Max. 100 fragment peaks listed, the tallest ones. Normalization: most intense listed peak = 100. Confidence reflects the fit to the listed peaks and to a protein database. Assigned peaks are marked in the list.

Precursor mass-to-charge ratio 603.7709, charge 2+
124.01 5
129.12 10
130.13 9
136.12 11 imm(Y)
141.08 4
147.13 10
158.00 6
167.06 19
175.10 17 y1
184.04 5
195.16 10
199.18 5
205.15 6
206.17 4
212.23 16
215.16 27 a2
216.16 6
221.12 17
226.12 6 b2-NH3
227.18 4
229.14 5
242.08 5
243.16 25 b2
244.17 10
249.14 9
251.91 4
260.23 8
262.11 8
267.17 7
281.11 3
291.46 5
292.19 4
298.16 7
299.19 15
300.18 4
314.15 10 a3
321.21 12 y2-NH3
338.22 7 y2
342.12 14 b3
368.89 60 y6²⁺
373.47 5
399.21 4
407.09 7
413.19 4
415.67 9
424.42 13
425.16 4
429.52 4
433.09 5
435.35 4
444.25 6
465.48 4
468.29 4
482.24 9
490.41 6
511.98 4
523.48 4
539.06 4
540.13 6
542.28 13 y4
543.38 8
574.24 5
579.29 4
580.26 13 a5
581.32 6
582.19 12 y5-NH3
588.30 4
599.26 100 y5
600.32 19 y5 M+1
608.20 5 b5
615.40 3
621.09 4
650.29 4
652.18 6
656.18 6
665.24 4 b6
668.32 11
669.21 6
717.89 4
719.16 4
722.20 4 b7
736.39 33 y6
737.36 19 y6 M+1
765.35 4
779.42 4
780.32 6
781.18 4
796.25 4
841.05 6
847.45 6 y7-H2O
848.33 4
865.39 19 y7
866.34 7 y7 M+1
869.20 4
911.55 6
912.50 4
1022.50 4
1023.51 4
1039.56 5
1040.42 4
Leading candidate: [Ammonia-loss]-QMVEHGGFYR (confident)
Modifications: ammonia loss on the N-terminus | Matched intensity: 48% | Cleavages seen: 8 of 9 | Protein match: Cytoplasmic dynein 1 heavy chain 1 (Dync1h1, Q9JHU4) | Organism: Mus musculus

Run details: organism=Mus musculus. Sample details: material: spinal cord lysate; extract: SDS-PAGE gel slice, in-gel trypsin digest. Which instrument? Orbitrap Fusion Lumos. Low-resolution MS/MS; allow 0.5 m/z on fragment masses.